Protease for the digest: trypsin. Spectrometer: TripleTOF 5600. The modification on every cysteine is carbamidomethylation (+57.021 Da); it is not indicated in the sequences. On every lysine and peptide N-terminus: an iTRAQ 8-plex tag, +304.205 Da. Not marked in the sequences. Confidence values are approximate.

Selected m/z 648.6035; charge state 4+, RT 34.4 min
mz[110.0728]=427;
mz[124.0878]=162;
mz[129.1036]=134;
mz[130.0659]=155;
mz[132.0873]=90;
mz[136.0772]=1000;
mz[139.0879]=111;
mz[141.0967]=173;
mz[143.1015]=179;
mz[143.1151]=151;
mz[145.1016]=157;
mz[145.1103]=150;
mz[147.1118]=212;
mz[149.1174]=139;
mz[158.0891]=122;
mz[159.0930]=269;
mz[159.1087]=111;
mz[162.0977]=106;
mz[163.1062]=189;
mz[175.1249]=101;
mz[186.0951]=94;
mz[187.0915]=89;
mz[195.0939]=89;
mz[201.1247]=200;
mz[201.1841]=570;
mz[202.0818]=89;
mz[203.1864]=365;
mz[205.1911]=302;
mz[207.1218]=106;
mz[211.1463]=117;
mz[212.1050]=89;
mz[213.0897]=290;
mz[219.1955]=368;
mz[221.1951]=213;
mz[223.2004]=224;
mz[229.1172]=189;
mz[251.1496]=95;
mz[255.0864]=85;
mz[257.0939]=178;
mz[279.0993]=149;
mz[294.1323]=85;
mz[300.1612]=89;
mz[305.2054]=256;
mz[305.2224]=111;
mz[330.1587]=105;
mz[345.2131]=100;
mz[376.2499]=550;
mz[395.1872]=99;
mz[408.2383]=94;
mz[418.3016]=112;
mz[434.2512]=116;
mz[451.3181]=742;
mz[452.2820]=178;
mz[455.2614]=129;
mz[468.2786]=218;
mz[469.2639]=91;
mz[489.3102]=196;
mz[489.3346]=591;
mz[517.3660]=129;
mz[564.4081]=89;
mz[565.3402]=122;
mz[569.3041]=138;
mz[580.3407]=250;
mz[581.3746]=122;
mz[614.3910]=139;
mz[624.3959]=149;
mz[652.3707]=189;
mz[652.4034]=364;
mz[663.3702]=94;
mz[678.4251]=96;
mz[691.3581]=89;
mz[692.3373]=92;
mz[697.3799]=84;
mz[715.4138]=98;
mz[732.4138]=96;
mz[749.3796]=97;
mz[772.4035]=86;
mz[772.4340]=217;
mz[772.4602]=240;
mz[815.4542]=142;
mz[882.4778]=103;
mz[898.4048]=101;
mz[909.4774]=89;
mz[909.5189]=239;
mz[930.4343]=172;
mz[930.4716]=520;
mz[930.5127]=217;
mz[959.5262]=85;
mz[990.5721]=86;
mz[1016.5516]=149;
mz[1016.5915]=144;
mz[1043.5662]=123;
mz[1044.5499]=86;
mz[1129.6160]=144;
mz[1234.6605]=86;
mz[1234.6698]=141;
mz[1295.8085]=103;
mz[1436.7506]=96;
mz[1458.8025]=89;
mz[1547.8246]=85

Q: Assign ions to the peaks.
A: 136.0772 is Y immonium; 451.3181 is y1; 489.3346 is b2; 376.2499 is b1; 930.4716 is b5; 110.0728 is H immonium; 652.4034 is b3; 772.4602 is y4; 909.5189 is y5; 624.3959 is a3; 815.4542 is b4; 1234.6698 is y8; 614.3910 is y2; 569.3041 is y7^2; 455.2614 is y5^2; 1043.5662 is b6; 1436.7506 is b10-H2O

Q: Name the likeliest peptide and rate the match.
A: ALYYDLISNPDIHGTYK (prob. 99%)

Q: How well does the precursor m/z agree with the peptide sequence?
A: The theoretical m/z is 648.6046, which gives an error of -1.7 ppm.

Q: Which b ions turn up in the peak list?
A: b1, b2, b3, b4, b5 and b6.

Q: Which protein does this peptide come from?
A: Pigment epithelium-derived factor (SERPINF1, Q95121, Bos taurus), residues 105 to 121.

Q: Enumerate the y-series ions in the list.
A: y1, y2, y4, y5, y7 and y8.